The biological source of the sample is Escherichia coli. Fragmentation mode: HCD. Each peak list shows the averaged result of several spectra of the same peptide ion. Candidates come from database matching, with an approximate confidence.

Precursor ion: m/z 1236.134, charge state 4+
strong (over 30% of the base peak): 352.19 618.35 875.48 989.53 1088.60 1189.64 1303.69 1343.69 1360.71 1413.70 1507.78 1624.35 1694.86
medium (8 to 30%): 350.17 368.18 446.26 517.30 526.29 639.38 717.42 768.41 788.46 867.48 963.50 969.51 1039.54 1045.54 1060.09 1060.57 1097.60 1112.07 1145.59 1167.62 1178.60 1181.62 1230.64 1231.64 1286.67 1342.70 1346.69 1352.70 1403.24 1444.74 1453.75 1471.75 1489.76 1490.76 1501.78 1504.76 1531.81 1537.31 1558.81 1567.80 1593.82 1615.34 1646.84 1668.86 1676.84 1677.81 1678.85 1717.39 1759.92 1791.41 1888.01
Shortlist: {"LDPVTLEVTQAIHNDLKPFGATIN(deam)N(deam)TTQTLWFGNTVNSAVTAIDAK": "highly likely, 90%"}
Modified residues: deamidation on N24 and deamidation on N25
Taxon: Escherichia coli
Residues whose order the peaks leave open: L1-T5, T9-A11, I12-N14, P18-N25, Q28-W31, I43-K46
Fragment annotation:
ion	m/z
y4+	446.26
y5+	517.30
b5+	526.29
y6+	618.35
b6+	639.38
y7+	717.42
b7+	768.41
y8+	788.46
b8+	867.48
y9+	875.48
b27+++	969.51
y10+	989.53
y11+	1088.60
b31+++	1145.59
b11+	1167.62
y12+	1189.64
precursor-H2O++++	1231.64
y13-NH3+	1286.67
y13+	1303.69
y14-H2O+	1342.70
y14-NH3+	1343.69
b25++	1352.70
y14+	1360.71
b26++	1403.24
b27-H2O++	1444.74
b27++	1453.75
y15-H2O+	1489.76
y15-NH3+	1490.76
y15+	1507.78
b14+	1531.81
b15+	1646.84
y16-NH3+	1676.84
b16+	1759.92
b32++	1791.41
b17+	1888.01